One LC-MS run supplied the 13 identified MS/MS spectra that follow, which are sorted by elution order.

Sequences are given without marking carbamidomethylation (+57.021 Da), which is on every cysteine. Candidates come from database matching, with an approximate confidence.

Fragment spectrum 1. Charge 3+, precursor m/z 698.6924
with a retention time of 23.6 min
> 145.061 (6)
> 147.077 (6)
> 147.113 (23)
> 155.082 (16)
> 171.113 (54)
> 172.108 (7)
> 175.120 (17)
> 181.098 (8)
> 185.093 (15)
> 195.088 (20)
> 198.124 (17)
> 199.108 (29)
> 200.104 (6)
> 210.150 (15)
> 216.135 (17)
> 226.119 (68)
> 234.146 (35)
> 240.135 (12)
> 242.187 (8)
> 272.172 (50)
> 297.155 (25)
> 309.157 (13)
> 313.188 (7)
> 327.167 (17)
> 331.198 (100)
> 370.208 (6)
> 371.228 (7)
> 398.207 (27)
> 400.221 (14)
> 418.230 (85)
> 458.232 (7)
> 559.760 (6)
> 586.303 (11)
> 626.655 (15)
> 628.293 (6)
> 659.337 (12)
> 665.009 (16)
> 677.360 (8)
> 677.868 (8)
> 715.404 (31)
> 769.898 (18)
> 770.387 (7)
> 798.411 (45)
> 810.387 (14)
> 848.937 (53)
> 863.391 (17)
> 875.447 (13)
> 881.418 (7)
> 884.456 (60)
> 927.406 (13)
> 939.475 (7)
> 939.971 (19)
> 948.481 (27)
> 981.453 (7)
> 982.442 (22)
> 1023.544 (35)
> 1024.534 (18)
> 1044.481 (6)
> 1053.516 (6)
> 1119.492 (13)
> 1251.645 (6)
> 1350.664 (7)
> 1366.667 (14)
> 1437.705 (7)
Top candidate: TPQATGGQSSRPPNPTVSPSK
Posterior probability: 99%
Close rivals: -
Backbone bonds with an ion: 13 of 20; Precursor neutral mass: 2093.055 Da
Peak labels:
y1	147.113
y2	234.146
y3	331.198
y4	418.230
y7	715.404
y10	1023.544
y13(2+)	677.360
y15(2+)	769.898
y16(2+)	798.411
y17(2+)	848.937
y18(2+)	884.456
y19(2+)	948.481
y20(3+)	665.009
b2	199.108
b3	327.167
b4	398.207
y2-H2O	216.135
y3-H2O	313.188
y4-H2O	400.221
y18-H2O(2+)	875.447
y19-H2O(2+)	939.475
y19-NH3(2+)	939.971
b2-H2O	181.098
b3-H2O	309.157
b9-H2O	810.387
b11-H2O	1053.516
a2	171.113
a4	370.208
int(QA-CO)	172.108
int(SP)	185.093
int(PQ-CO)	198.124
int(QA)	200.104
int(PQ)	226.119
int(PQA)	297.155

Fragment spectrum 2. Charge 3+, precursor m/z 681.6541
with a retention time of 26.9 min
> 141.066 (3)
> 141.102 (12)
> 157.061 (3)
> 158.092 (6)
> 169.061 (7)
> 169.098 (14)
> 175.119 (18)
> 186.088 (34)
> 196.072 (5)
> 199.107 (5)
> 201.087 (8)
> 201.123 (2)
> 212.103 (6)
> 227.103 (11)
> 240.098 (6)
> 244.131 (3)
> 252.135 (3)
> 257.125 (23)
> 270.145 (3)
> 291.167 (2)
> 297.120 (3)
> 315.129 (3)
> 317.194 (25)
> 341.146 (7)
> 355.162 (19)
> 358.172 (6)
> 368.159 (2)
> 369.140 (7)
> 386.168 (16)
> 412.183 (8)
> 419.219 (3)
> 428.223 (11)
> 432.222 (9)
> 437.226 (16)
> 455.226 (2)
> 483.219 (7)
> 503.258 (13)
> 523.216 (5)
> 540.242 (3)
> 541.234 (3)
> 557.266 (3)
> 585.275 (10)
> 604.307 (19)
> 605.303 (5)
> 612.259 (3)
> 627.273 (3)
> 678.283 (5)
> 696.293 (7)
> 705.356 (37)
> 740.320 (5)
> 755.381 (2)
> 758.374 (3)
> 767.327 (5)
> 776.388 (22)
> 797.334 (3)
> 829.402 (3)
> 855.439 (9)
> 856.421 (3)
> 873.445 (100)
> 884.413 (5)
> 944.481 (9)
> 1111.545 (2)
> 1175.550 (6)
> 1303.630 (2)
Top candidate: ANAEPEQGAGSSAPATTADAAR
Posterior probability: 99%
Close rivals: -
Backbone bonds with an ion: 17 of 21; Precursor neutral mass: 2041.940 Da
Peak labels:
y1	175.119
y3	317.194
y4	432.222
y5	503.258
y5(2+)	252.135
y6	604.307
y7	705.356
y8	776.388
y9	873.445
y9(2+)	437.226
y10	944.481
y13	1175.550
y15	1303.630
y18(2+)	829.402
b2	186.088
b3	257.125
b4	386.168
b5	483.219
b6	612.259
b7	740.320
b8	797.334
y8-H2O	758.374
y9-H2O	855.439
y9-NH3	856.421
y9-H2O(2+)	428.223
b2-NH3	169.061
b3-NH3	240.098
b4-H2O	368.159
b4-NH3	369.140
a2	158.092
a4	358.172
a5	455.226
int(AP-CO)	141.102
int(AP)	169.098
int(EP-CO)	199.107
int(AE)	201.087
int(EP)	227.103
int(PAT)	270.145
int(NAE-H2O)	297.120
int(NAE)	315.129
int(PEQ)	355.162
int(NAEP)	412.183
int(PEQGAG)	540.242

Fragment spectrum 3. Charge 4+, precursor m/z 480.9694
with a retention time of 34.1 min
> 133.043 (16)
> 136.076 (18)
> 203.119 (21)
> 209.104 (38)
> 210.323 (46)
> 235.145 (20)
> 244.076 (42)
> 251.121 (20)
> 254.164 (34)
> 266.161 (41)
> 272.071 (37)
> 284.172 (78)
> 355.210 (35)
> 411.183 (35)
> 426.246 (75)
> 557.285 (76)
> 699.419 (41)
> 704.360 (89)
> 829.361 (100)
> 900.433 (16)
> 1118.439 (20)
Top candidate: ECPRETCGAGVFMAAHK
Posterior probability: 90%
Close rivals: -
Backbone bonds with an ion: 6 of 16; Precursor neutral mass: 1919.848 Da
Peak labels:
y2	284.172
y3	355.210
y4	426.246
y5	557.285
y6	704.360
b10	1118.439
y2-H2O	266.161
b2-H2O	272.071
int(AH)	209.104
int(PR)	254.164
int(MAAH)	411.183
immonium C(cam)	133.043

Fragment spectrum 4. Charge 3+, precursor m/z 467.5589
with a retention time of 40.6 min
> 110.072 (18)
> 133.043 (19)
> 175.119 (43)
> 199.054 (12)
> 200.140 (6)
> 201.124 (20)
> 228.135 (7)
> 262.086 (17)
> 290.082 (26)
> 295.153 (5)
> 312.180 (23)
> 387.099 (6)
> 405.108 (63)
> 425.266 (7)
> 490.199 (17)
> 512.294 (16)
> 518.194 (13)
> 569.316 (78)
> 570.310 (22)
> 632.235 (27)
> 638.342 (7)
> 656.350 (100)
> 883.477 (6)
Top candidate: CEDINISGSLHR
Posterior probability: 99%
Close rivals: -
Backbone bonds with an ion: 10 of 11; Precursor neutral mass: 1399.655 Da
Peak labels:
y1	175.119
y2	312.180
y3	425.266
y4	512.294
y5	569.316
y6	656.350
y8	883.477
b2	290.082
b3	405.108
b4	518.194
b5	632.235
y2-NH3	295.153
y6-H2O	638.342
b3-H2O	387.099
a1	133.043
a2	262.086
a4	490.199
int(IN-CO)	200.140
int(IS)	201.124
int(IN)	228.135
immonium H	110.072

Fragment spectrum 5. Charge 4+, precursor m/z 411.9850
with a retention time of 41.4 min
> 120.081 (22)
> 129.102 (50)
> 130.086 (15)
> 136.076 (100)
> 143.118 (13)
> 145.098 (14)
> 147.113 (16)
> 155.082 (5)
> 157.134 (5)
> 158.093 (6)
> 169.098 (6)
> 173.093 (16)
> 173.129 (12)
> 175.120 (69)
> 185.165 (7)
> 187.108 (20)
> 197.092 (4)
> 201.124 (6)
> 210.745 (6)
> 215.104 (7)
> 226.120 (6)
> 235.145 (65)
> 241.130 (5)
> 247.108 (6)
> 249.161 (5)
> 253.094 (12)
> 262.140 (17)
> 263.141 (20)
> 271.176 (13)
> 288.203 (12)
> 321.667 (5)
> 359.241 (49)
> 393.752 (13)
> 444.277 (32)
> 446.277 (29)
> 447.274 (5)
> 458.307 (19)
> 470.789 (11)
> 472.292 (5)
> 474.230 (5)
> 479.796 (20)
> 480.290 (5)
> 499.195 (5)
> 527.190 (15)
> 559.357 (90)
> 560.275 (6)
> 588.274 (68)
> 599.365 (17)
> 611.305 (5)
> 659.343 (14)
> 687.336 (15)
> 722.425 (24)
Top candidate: TRESNVATAVTALRR
Posterior probability: 90%
Close rivals: -
Backbone bonds with an ion: 6 of 14; Precursor neutral mass: 1643.911 Da
Peak labels:
y1	175.120
y7(2+)	393.752
y8(2+)	444.277
y9(2+)	479.796
b4	474.230
b5	588.274
b6	687.336
y1-NH3	158.093
y5-NH3	599.365
y9-H2O(2+)	470.789
b2-NH3	241.130

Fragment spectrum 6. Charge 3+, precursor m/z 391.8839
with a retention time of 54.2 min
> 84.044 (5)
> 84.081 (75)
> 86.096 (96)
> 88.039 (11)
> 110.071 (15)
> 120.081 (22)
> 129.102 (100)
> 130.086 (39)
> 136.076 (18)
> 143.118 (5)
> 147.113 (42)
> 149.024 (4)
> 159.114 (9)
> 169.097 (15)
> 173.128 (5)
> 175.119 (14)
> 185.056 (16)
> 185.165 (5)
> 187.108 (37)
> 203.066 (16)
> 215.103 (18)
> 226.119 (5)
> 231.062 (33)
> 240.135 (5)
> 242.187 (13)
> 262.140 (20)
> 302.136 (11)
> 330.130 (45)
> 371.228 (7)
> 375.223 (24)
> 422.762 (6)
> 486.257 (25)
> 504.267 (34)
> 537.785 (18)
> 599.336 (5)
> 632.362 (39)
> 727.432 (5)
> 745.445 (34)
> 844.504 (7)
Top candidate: VDDVLKELDK
Posterior probability: 99%
Close rivals: -
Backbone bonds with an ion: 9 of 9; Precursor neutral mass: 1172.630 Da
Peak labels:
y1	147.113
y2	262.140
y3	375.223
y4	504.267
y5	632.362
y6	745.445
y7(2+)	422.762
y9(2+)	537.785
b2	215.103
b3	330.130
y1-H2O	129.102
y1-NH3	130.086
y4-H2O	486.257
y6-H2O	727.432
a2	187.108
a3	302.136
int(DD-CO)	203.066
int(DD)	231.062
int(LK)	242.187
int(LKE)	371.228
immonium E-H2O	84.044
immonium K-NH3	84.081
immonium L/I	86.096
immonium D	88.039

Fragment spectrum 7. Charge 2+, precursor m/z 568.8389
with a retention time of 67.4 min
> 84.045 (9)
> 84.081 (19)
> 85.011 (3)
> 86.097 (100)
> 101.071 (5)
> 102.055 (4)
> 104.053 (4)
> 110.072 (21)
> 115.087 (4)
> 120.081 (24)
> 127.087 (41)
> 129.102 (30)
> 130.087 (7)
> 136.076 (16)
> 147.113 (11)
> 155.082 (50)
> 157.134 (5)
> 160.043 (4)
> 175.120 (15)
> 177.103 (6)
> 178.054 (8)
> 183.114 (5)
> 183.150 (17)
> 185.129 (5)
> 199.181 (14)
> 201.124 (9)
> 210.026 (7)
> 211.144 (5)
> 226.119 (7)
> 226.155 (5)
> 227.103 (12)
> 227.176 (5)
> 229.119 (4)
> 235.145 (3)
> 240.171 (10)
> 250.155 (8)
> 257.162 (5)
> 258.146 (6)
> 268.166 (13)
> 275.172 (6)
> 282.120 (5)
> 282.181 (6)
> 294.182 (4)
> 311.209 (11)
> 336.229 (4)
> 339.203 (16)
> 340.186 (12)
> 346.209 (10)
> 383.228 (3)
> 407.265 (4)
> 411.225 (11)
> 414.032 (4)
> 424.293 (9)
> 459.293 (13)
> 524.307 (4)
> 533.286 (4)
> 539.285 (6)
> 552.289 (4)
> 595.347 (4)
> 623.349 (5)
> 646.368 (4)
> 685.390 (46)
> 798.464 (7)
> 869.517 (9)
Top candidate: GPIALPELAQK
Posterior probability: 99%
Close rivals: -
Backbone bonds with an ion: 8 of 10; Precursor neutral mass: 1135.663 Da
Peak labels:
y1	147.113
y2	275.172
y3	346.209
y4	459.293
y6	685.390
y8	869.517
b2	155.082
b3	268.166
b4	339.203
y1-H2O	129.102
y1-NH3	130.087
y2-H2O	257.162
y2-NH3	258.146
b3-H2O	250.155
a2	127.087
a3	240.171
a4	311.209
int(IA-CO)	157.134
int(PI-CO)	183.150
int(IA)	185.129
int(PI)	211.144
int(PE)	227.103
int(PIA)	282.181
int(LPE)	340.186
int(ALPE)	411.225
int(PELAQ)	539.285
immonium E-H2O	84.045
immonium K-NH3	84.081
immonium L/I	86.097
immonium Q	101.071
immonium E	102.055

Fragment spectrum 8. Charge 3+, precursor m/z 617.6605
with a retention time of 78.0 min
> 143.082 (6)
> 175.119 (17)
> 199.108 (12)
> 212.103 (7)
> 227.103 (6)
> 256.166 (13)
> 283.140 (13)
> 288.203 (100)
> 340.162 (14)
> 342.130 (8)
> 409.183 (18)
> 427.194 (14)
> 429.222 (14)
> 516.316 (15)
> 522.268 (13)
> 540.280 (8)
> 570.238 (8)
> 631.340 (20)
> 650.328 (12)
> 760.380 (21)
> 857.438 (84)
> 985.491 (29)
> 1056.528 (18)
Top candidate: AAIPGGAGSIAGAPEDLDLR
Posterior probability: 99%
Close rivals: -
Backbone bonds with an ion: 10 of 19; Precursor neutral mass: 1849.960 Da
Peak labels:
y1	175.119
y2	288.203
y4	516.316
y5	631.340
y6	760.380
y7	857.438
y7(2+)	429.222
y9	985.491
y10	1056.528
b2	143.082
b3	256.166
int(PE-CO)	199.108
int(PGG)	212.103
int(PE)	227.103
int(PGGA)	283.140
int(PGGAG)	340.162
int(PED)	342.130
int(PGGAGS)	427.194
int(PEDLD)	570.238

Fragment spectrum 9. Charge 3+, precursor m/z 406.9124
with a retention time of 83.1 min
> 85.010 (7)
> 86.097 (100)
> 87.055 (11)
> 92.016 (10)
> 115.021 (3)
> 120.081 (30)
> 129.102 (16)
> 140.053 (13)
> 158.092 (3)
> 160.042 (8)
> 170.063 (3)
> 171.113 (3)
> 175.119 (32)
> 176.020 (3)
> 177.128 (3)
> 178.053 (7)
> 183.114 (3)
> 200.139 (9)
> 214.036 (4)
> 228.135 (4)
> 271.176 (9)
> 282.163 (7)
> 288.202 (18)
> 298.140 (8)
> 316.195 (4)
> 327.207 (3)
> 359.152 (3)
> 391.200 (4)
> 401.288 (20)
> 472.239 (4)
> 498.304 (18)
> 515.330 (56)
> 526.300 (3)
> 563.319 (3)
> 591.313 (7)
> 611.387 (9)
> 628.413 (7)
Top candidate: FKDSLLNLLR
Posterior probability: 98%
Close rivals: -
Backbone bonds with an ion: 6 of 9; Precursor neutral mass: 1217.715 Da
Peak labels:
y1	175.119
y2	288.202
y3	401.288
y4	515.330
y5	628.413
b3	391.200
b5	591.313
y1-NH3	158.092
y2-NH3	271.176
y4-NH3	498.304
y5-NH3	611.387
a5	563.319
int(LN-CO)	200.139
int(LN)	228.135
immonium L/I	86.097
immonium N	87.055
immonium F	120.081

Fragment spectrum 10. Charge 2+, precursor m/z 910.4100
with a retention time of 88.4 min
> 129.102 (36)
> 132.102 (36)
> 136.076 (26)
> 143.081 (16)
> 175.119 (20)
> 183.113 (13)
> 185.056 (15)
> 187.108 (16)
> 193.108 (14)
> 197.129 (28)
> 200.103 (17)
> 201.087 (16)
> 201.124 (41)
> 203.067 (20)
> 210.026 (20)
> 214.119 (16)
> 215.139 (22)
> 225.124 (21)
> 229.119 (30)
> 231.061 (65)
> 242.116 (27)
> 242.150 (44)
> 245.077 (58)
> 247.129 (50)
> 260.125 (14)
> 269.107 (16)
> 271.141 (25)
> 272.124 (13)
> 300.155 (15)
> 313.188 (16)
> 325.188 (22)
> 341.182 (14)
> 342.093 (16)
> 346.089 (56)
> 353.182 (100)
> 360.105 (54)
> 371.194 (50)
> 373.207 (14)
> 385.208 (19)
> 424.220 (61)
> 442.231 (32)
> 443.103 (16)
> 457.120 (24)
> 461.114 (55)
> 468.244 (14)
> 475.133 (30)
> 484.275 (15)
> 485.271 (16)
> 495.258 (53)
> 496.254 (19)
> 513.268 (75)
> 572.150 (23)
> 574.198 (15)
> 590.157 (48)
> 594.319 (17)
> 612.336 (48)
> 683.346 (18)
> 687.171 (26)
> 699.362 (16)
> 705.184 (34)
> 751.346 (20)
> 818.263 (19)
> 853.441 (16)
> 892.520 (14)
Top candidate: ELQAAVSTAIDDDDEDL
Posterior probability: 90%
Close rivals: -
Backbone bonds with an ion: 7 of 16; Precursor neutral mass: 1818.805 Da
Peak labels:
y1	132.102
y2	247.129
b3	371.194
b4	442.231
b5	513.268
b6	612.336
b7	699.362
y2-H2O	229.119
y7-H2O	818.263
b2-H2O	225.124
b3-H2O	353.182
b4-H2O	424.220
b5-H2O	495.258
b9-H2O	853.441
a2	215.139
a5	485.271
int(STA-H2O)	242.116
int(AAV)	242.150
int(STA)	260.125
int(QAA)	271.141
int(AID)	300.155
int(LQA)	313.188
int(DDE-H2O)	342.093
int(DDD)	346.089
int(DDE)	360.105
int(STAI)	373.207
int(DDDD)	461.114
int(DDDE)	475.133

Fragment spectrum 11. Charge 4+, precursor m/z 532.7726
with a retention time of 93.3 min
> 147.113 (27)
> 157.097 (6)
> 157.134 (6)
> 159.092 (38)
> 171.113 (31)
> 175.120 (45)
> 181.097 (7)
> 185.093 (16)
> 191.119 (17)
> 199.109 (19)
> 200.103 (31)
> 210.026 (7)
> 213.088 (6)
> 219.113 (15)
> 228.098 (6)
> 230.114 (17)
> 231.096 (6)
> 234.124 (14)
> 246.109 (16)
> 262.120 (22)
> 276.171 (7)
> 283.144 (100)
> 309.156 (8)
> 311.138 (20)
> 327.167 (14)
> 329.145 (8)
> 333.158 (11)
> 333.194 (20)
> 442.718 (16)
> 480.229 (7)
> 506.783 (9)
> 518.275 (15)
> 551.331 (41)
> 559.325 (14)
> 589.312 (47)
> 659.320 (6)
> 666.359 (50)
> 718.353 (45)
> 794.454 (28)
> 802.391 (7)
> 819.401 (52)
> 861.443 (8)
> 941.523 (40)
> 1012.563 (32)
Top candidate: YFPTQAFNFAFKDTFKR
Posterior probability: 90%
Close rivals: -
Backbone bonds with an ion: 7 of 16; Precursor neutral mass: 2127.061 Da
Peak labels:
y1	175.120
y4	551.331
y4(2+)	276.171
y5	666.359
y6	794.454
y7	941.523
y8	1012.563
y8(2+)	506.783
b2	311.138
a2	283.144
int(PTQ-H2O)	309.156
int(PTQ)	327.167
int(AFN)	333.158
int(AFNF)	480.229
int(PTQAFN)	659.320

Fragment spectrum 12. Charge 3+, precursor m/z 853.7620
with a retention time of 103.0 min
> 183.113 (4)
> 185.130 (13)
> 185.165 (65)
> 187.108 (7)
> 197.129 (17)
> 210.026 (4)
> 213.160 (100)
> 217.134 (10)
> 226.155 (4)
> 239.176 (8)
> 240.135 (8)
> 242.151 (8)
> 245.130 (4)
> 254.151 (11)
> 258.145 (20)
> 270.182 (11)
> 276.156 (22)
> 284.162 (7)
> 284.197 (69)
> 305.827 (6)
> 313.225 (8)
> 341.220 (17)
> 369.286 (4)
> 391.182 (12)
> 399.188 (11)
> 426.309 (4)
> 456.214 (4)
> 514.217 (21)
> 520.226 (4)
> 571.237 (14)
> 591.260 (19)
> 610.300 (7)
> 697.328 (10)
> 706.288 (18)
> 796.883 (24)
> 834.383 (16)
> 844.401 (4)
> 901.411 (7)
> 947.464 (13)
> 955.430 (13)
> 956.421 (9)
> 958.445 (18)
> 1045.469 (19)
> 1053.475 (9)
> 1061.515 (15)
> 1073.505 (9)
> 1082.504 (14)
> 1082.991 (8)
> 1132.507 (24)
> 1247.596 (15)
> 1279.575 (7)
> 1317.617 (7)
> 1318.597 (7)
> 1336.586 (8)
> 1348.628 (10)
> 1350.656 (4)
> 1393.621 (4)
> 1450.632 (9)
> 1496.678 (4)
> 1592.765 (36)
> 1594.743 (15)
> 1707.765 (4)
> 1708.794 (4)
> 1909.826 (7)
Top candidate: VLALGPVSDDPFTWNLKDAEDEK
Posterior probability: 99%
Close rivals: -
Backbone bonds with an ion: 16 of 22; Precursor neutral mass: 2558.264 Da
Peak labels:
y2	276.156
y3	391.182
y4	520.226
y5	591.260
y6	706.288
y7	834.383
y8	947.464
y9	1061.515
y10	1247.596
y11	1348.628
y13	1592.765
y13(2+)	796.883
y14	1707.765
y16	1909.826
y16(2+)	955.430
y18(2+)	1053.475
b2	213.160
b3	284.197
y2-H2O	258.145
y19-NH3(2+)	1073.505
a2	185.165
int(LA)	185.130
int(VS)	187.108
int(PV)	197.129
int(PF-CO)	217.134
int(ALG)	242.151
int(PF)	245.130
int(GPV)	254.151
int(PVS)	284.162
int(PVSD)	399.188
int(PVSDD)	514.217

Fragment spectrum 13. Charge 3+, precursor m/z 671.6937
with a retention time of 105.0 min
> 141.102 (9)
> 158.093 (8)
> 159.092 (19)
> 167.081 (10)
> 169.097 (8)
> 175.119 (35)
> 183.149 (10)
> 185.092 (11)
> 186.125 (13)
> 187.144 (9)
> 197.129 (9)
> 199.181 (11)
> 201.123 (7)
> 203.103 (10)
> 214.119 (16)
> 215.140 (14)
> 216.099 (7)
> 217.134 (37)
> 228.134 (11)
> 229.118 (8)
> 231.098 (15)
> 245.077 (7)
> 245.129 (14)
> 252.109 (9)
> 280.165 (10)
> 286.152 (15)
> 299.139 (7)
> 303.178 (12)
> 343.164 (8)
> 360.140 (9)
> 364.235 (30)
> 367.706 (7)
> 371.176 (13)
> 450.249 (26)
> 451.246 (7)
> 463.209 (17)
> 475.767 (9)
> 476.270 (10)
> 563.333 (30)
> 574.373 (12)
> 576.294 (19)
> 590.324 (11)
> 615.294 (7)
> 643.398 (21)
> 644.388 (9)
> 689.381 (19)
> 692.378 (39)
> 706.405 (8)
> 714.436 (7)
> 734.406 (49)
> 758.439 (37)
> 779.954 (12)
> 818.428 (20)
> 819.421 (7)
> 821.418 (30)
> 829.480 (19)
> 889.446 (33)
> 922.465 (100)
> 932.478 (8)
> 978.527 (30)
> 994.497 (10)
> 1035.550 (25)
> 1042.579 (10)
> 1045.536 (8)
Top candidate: LLHPLCPFITEELFQR
Posterior probability: 99%
Close rivals: -
Backbone bonds with an ion: 11 of 15; Precursor neutral mass: 2012.059 Da
Peak labels:
y1	175.119
y2	303.178
y3	450.249
y4	563.333
y5	692.378
y6	821.418
y7	922.465
y8	1035.550
b3	364.235
b5	574.373
b6	734.406
b6(2+)	367.706
b8	978.527
y1-NH3	158.093
y2-NH3	286.152
a2	199.181
a6	706.405
int(IT-CO)	187.144
int(IT-H2O)	197.129
int(TE-CO)	203.103
int(IT)	215.140
int(PF-CO)	217.134
int(TE)	231.098
int(PF)	245.129
int(TEE)	360.140
int(PLC)	371.176
int(PLCPF)	615.294

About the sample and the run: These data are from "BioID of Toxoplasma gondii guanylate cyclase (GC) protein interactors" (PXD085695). Species sampled: Toxoplasma gondii RH. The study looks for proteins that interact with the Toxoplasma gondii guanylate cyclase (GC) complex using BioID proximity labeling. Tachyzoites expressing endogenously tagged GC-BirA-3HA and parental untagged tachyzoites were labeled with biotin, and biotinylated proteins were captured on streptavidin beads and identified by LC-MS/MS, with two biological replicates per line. Conditions of this sample: strain: RH; material: tachyzoites (purified from human foreskin fibroblasts); treatment: biotin 160 µM; time: 18 h; medium: D10 medium on human foreskin fibroblasts; extract: streptavidin pull-down of biotinylated proteins, on-bead trypsin digest. For digestion, trypsin was used. Instrument = Q Exactive.